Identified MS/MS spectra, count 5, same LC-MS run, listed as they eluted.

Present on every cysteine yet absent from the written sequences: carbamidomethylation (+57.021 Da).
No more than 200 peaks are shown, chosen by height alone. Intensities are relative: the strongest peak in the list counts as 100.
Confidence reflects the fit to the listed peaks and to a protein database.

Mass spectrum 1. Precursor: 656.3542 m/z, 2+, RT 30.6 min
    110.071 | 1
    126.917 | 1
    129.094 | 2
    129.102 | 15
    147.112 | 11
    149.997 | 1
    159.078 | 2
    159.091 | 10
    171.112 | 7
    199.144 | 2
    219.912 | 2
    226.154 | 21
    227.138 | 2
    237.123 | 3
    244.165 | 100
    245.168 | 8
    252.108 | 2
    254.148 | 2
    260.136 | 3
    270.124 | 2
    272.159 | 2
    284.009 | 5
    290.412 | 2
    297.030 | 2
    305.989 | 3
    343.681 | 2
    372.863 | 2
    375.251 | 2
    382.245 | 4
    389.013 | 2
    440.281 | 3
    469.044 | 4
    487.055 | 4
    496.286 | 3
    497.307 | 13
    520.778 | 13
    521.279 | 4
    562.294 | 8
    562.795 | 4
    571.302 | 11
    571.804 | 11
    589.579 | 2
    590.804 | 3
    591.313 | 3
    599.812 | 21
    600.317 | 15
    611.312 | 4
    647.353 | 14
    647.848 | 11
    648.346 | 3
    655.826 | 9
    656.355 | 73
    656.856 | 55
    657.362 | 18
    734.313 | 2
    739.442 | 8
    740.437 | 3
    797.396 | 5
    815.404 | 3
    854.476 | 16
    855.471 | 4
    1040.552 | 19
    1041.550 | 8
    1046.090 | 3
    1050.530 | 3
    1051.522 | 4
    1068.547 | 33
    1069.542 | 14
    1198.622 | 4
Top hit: IGTWDNKGPVPK
Est. probability: 0.99
Alternative assignments: nothing close
Elemental formula: C60H94N16O17
Calculated monoisotopic mass: 1310.6983 Da
From protein: YTH domain-containing family protein 1 (YTHDF1, Q9BYJ9)
Fragment matches: 147.11 -> y1; 244.17 -> y2; 440.28 -> y4; 497.31 -> y5; 739.44 -> y7; 854.48 -> y8; 1040.55 -> y9; 520.78 -> y9^2; 571.30 -> y10^2; 1198.62 -> y11; 599.81 -> y11^2; 171.11 -> b2; 272.16 -> b3; 815.40 -> b7; 1068.55 -> b10; 129.10 -> y1-H2O; 226.15 -> y2-H2O; 227.14 -> y2-NH3; 562.29 -> y10-H2O^2; 590.80 -> y11-H2O^2; 254.15 -> b3-H2O; 797.40 -> b7-H2O; 1050.53 -> b10-H2O; 1051.52 -> b10-NH3; 647.35 -> precursor-H2O^2; 656.36 -> precursor^2; 382.25 -> internal KGPV; 159.09 -> W immonium; 245.17 -> y2 isotope; 521.28 -> y9^2 isotope; 562.80 -> y10-H2O^2 isotope; 571.80 -> y10^2 isotope; 600.32 -> y11^2 isotope; 647.85 -> precursor-H2O^2 isotope; 648.35 -> precursor-H2O^2 2nd isotope; 656.86 -> precursor^2 isotope; 657.36 -> precursor^2 2nd isotope; 1041.55 -> y9 isotope; 1069.54 -> b10 isotope

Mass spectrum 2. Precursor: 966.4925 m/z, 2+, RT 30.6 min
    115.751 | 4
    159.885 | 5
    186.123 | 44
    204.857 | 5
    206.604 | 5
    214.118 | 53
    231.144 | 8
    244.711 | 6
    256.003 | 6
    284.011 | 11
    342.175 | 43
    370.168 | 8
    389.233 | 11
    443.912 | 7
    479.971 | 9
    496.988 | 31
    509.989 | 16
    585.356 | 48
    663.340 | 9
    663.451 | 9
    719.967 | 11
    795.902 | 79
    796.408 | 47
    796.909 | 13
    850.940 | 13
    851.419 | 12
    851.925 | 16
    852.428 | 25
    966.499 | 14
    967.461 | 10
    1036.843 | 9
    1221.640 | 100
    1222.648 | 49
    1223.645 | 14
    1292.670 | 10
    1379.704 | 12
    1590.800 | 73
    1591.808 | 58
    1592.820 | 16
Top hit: NVQPNSAPSVESHPVLEK
Est. probability: 0.90
Alternative assignments: nothing close
Elemental formula: C83H134N24O29
Calculated monoisotopic mass: 1930.9749 Da
From protein: YTH domain-containing family protein 1 (YTHDF1, Q9BYJ9)
Fragment matches: 389.23 -> y3; 585.36 -> y5; 1221.64 -> y11; 1292.67 -> y12; 1379.70 -> y13; 1590.80 -> y15; 795.90 -> y15^2; 214.12 -> b2; 342.18 -> b3; 851.42 -> y16-NH3^2; 186.12 -> a2; 370.17 -> internal PNSA; 796.41 -> y15^2 isotope; 796.91 -> y15^2 2nd isotope; 851.93 -> y16-NH3^2 isotope; 852.43 -> y16-NH3^2 2nd isotope; 1222.65 -> y11 isotope; 1223.65 -> y11 2nd isotope; 1591.81 -> y15 isotope; 1592.82 -> y15 2nd isotope

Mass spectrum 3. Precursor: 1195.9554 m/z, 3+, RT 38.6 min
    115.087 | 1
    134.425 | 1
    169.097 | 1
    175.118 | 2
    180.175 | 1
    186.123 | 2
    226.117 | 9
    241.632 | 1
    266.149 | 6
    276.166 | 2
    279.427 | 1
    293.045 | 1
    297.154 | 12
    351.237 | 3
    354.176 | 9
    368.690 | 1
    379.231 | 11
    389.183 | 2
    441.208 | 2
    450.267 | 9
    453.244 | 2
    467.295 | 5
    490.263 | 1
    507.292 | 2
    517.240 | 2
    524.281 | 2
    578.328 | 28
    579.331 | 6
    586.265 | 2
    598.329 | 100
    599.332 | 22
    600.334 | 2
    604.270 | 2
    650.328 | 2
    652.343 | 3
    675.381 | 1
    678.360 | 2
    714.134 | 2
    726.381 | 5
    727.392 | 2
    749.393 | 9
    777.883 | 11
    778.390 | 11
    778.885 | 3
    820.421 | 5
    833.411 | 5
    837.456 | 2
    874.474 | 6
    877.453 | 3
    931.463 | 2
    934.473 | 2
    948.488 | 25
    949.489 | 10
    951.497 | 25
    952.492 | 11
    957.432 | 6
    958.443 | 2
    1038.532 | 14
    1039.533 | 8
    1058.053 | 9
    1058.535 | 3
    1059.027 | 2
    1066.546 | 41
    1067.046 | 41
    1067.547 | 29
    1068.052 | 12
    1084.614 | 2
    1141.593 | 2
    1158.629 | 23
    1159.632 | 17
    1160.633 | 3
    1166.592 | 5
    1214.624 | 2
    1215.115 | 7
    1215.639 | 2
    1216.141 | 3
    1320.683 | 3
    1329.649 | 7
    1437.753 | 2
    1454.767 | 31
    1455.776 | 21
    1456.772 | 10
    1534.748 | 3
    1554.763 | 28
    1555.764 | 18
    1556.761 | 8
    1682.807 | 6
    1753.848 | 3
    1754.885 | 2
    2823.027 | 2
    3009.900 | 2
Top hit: APQPQQVAQPLPAQPPALAQPQYQSPQQPPQTR
Est. probability: 0.99
Alternative assignments: nothing close
Elemental formula: C159H249N47O48
Calculated monoisotopic mass: 3584.8488 Da
From protein: YTH domain-containing family protein 1 (YTHDF1, Q9BYJ9)
Fragment matches: 175.12 -> y1; 276.17 -> y2; 598.33 -> y5; 726.38 -> y6; 951.50 -> y8; 1038.53 -> y9; 1166.59 -> y10; 1329.65 -> y11; 1554.76 -> y13; 777.88 -> y13^2; 1682.81 -> y14; 1753.85 -> y15; 1066.55 -> y19^2; 1214.62 -> y22^2; 169.10 -> b2; 297.15 -> b3; 650.33 -> b6; 749.39 -> b7; 820.42 -> b8; 948.49 -> b9; 1158.63 -> b11; 1454.77 -> b14; 934.47 -> y8-NH3; 931.46 -> b9-NH3; 1141.59 -> b11-NH3; 1437.75 -> b14-NH3; 226.12 -> internal PQ; 266.15 -> internal PPA; 354.18 -> internal QPQ; 379.23 -> internal PLPA; 389.18 -> internal PQY; 441.21 -> internal QSPQ; 450.27 -> internal PPALA; 453.24 -> internal PQQV; 507.29 -> internal PLPAQ; 517.24 -> internal QPQY; 524.28 -> internal PQQVA; 578.33 -> internal PPALAQ; 604.27 -> internal PQYQS; 652.34 -> internal PQQVAQ; 579.33 -> internal PPALAQ isotope; 599.33 -> y5 isotope; 600.33 -> y5 2nd isotope; 727.39 -> y6 isotope; 778.39 -> y13^2 isotope; 778.89 -> y13^2 2nd isotope; 949.49 -> b9 isotope; 1039.53 -> y9 isotope; 1067.05 -> y19^2 isotope; 1067.55 -> y19^2 2nd isotope; 1068.05 -> y19^2 3rd isotope; 1159.63 -> b11 isotope; 1160.63 -> b11 2nd isotope; 1215.12 -> y22^2 isotope; 1455.78 -> b14 isotope; 1456.77 -> b14 2nd isotope; 1555.76 -> y13 isotope; 1556.76 -> y13 2nd isotope

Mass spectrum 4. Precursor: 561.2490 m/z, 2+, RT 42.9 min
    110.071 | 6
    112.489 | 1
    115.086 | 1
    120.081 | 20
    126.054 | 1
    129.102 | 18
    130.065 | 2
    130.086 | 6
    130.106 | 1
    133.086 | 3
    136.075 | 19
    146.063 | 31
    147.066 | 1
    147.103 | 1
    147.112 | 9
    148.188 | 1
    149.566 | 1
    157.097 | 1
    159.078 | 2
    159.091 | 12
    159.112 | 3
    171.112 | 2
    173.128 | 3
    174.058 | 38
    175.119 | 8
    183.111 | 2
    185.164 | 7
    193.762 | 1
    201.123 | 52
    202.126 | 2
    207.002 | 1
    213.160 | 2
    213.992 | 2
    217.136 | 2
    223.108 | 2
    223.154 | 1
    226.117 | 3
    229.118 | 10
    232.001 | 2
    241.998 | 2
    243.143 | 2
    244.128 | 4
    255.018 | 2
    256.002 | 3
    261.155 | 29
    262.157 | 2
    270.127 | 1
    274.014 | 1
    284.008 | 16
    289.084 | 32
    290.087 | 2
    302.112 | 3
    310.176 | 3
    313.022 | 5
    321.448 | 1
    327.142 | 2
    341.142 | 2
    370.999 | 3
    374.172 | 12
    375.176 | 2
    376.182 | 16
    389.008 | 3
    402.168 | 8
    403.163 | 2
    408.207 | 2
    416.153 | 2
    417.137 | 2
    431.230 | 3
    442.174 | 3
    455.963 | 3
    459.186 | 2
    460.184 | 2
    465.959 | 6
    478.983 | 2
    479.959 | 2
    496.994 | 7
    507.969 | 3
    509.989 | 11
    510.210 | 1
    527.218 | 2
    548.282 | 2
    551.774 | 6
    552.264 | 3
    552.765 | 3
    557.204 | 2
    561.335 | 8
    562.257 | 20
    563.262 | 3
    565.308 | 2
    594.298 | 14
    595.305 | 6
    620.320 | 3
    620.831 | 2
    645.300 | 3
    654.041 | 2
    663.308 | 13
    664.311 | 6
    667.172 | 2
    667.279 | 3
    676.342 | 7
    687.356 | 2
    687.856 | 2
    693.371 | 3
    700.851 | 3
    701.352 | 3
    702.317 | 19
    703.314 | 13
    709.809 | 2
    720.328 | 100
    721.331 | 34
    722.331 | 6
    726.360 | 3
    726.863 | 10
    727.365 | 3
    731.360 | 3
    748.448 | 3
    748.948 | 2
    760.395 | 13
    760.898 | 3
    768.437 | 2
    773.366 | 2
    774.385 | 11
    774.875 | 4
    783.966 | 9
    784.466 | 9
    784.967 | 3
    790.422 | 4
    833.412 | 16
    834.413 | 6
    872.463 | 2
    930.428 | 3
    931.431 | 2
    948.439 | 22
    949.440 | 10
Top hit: [Acetyl]-MDIGTWDNK
Est. probability: 0.99
Alternative assignments: nothing close
Elemental formula: C48H72N12O17S
Calculated monoisotopic mass: 1120.4859 Da
Fragment matches: 147.11 -> y1; 261.16 -> y2; 376.18 -> y3; 663.31 -> y5; 720.33 -> y6; 833.41 -> y7; 948.44 -> y8; 174.06 -> b1; 289.08 -> b2; 402.17 -> b3; 459.19 -> b4; 129.10 -> y1-H2O; 130.09 -> y1-NH3; 243.14 -> y2-H2O; 244.13 -> y2-NH3; 645.30 -> y5-H2O; 702.32 -> y6-H2O; 408.21 -> y7-H2O^2; 930.43 -> y8-H2O; 146.06 -> a1; 374.17 -> a3; 171.11 -> internal IG; 201.12 -> internal DI-CO; 229.12 -> internal DI; 302.11 -> internal WD; 416.15 -> internal WDN; 460.18 -> internal GTWD; 159.09 -> W immonium; 130.11 -> y1-H2O isotope; 147.07 -> a1 isotope; 202.13 -> internal DI-CO isotope; 262.16 -> y2 isotope; 290.09 -> b2 isotope; 375.18 -> a3 isotope; 664.31 -> y5 isotope; 721.33 -> y6 isotope; 722.33 -> y6 2nd isotope; 834.41 -> y7 isotope; 931.43 -> y8-H2O isotope; 949.44 -> y8 isotope

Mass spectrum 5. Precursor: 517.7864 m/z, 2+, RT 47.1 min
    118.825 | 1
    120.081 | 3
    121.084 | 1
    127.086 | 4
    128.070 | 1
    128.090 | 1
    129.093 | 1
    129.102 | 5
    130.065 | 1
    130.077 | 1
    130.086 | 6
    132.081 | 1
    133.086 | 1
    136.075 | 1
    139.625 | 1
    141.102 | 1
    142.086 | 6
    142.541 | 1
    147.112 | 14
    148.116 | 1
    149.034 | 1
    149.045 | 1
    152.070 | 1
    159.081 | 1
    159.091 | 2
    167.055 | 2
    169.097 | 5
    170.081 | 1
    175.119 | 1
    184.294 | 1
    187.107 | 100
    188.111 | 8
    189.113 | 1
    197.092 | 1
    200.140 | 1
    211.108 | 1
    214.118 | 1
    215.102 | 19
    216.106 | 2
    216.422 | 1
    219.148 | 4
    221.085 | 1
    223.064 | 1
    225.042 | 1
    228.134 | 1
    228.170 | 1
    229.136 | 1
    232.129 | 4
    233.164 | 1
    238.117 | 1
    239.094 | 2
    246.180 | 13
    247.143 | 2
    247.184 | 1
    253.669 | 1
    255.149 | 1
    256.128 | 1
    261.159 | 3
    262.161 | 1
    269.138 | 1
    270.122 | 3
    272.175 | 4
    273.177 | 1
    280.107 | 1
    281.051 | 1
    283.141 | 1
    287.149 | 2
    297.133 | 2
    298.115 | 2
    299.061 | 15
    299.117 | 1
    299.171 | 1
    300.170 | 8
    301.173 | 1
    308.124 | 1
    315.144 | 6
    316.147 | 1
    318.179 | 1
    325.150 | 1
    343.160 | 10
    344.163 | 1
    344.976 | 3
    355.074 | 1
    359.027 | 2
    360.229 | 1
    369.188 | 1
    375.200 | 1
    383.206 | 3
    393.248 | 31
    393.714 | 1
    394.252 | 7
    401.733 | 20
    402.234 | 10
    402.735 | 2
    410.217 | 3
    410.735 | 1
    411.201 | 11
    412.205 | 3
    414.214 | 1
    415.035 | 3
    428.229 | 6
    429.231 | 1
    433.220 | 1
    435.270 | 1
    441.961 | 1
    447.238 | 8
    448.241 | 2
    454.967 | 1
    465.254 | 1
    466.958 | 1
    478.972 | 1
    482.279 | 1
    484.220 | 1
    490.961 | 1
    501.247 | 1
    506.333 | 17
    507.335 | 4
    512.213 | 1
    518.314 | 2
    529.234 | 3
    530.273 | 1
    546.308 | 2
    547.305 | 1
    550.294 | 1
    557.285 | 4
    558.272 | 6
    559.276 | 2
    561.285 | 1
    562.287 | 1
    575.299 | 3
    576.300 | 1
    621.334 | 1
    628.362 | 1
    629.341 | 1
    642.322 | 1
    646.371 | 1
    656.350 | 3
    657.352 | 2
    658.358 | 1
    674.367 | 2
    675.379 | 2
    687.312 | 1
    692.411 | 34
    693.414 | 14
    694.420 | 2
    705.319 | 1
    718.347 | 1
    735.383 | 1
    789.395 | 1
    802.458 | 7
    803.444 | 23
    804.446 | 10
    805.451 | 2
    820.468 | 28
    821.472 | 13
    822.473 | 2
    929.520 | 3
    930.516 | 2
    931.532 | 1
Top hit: DVQWIFVK
Est. probability: 0.99
Alternative assignments: nothing close
Elemental formula: C51H75N11O12
Calculated monoisotopic mass: 1033.5597 Da
From protein: YTH domain-containing family protein 1 (YTHDF1, Q9BYJ9)
Fragment matches: 147.11 -> y1; 246.18 -> y2; 393.25 -> y3; 506.33 -> y4; 253.67 -> y4^2; 692.41 -> y5; 820.47 -> y6; 410.74 -> y6^2; 215.10 -> b2; 343.16 -> b3; 529.23 -> b4; 642.32 -> b5; 789.40 -> b6; 129.10 -> y1-H2O; 130.09 -> y1-NH3; 228.17 -> y2-H2O; 675.38 -> y5-NH3; 803.44 -> y6-NH3; 197.09 -> b2-H2O; 325.15 -> b3-H2O; 512.21 -> b4-NH3; 187.11 -> a2; 501.25 -> a4; 200.14 -> internal VQ-CO; 219.15 -> internal FV-CO; 228.13 -> internal VQ; 233.16 -> internal IF-CO; 247.14 -> internal FV; 261.16 -> internal IF; 272.18 -> internal WI-CO; 287.15 -> internal QW-CO; 300.17 -> internal WI; 315.14 -> internal QW; 360.23 -> internal IFV; 414.21 -> internal VQW; 428.23 -> internal QWI; 447.24 -> internal WIF; 546.31 -> internal WIFV; 575.30 -> internal QWIF; 120.08 -> F immonium; 159.09 -> W immonium; 121.08 -> F immonium isotope; 148.12 -> y1 isotope; 188.11 -> a2 isotope; 189.11 -> a2 2nd isotope; 216.11 -> b2 isotope; 229.14 -> internal VQ isotope; 247.18 -> y2 isotope; 262.16 -> internal IF isotope; 273.18 -> internal WI-CO isotope; 301.17 -> internal WI isotope; 316.15 -> internal QW isotope; 344.16 -> b3 isotope; 394.25 -> y3 isotope; 429.23 -> internal QWI isotope; 448.24 -> internal WIF isotope; 507.34 -> y4 isotope; 576.30 -> internal QWIF isotope; 693.41 -> y5 isotope; 694.42 -> y5 2nd isotope; 804.45 -> y6-NH3 isotope; 805.45 -> y6-NH3 2nd isotope; 821.47 -> y6 isotope; 822.47 -> y6 2nd isotope

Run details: Origin (species): Homo sapiens. The fragments were produced by HCD.